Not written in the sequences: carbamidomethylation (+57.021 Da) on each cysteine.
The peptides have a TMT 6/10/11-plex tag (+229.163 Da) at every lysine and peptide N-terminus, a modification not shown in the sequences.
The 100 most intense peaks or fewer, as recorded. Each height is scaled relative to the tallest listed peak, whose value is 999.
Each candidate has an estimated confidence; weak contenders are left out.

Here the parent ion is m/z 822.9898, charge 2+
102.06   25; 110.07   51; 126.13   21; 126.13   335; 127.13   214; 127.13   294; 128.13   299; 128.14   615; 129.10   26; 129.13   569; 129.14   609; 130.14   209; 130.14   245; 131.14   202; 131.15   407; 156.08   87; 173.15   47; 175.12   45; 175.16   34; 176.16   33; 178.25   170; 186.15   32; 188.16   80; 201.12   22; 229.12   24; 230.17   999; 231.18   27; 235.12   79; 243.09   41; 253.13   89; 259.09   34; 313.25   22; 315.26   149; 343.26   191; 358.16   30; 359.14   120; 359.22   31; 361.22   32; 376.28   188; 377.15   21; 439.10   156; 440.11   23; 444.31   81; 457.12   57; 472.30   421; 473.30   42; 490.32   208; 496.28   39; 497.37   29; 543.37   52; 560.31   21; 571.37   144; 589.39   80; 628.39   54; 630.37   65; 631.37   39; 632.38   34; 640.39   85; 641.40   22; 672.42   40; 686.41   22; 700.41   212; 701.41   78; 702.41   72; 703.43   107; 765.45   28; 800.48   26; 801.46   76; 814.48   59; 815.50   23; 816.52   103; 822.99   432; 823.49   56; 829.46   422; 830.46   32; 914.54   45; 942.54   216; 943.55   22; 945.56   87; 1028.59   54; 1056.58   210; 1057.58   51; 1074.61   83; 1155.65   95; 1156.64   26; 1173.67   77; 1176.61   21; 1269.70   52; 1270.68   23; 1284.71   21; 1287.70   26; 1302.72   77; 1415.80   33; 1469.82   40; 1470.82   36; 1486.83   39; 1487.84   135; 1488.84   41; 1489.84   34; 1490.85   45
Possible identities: {"IEVEELNVNK": "very high"}
Modified residues: only the fixed ones
Chemical formula: C67[13C]8H127N15[15N]2O23
Monoisotopic mass: 1643.9500 Da
Mass error: +9.2 ppm
Share of listed intensity explained: 79%
Backbone bonds with an ion: 9 of 9
Neutral mass: 1643.965 Da
Annotated peaks: 102.06 (Imm-E), 126.13 (reporter ion), 126.13 (reporter ion), 127.13 (reporter ion), 127.13 (reporter ion), 128.13 (reporter ion), 128.14 (reporter ion), 129.13 (reporter ion), 129.14 (reporter ion), 130.14 (reporter ion), 130.14 (reporter ion), 131.14 (reporter ion), 131.15 (reporter ion), 201.12 (EV-CO internal), 229.12 (EV internal), 230.17 (intact tag), 231.18 (intact tag 13C), 259.09 (EE internal), 315.26 (a1), 343.26 (b1), 358.16 (EVE internal), 376.28 (y1), 444.31 (a2), 472.30 (b2), 490.32 (y2), 543.37 (a3), 571.37 (b3), 589.39 (y3), 672.42 (a4), 686.41 (y4-NH3), 700.41 (b4), 703.43 (y4), 801.46 (a5), 816.52 (y5), 822.99 (precursor^2+), 823.49 (precursor^2+ 13C), 829.46 (b5), 830.46 (b5 13C), 914.54 (a6), 942.54 (b6), 943.55 (b6 13C), 945.56 (y6), 1028.59 (a7), 1056.58 (b7), 1057.58 (b7 13C), 1074.61 (y7), 1155.65 (b8), 1173.67 (y8), 1269.70 (b9), 1284.71 (y9-H2O), 1302.72 (y9)

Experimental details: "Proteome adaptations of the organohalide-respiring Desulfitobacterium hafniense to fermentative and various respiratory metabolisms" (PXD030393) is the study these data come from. Species sampled: Desulfitobacterium hafniense DCB-2. Conditions of this sample: strain: DCB-2; material: cells; extract: OFF-Gel peptide fraction; fraction: 01. The protease here was trypsin. Mass spectrometer: Orbitrap Fusion Lumos. Fragmentation method: HCD.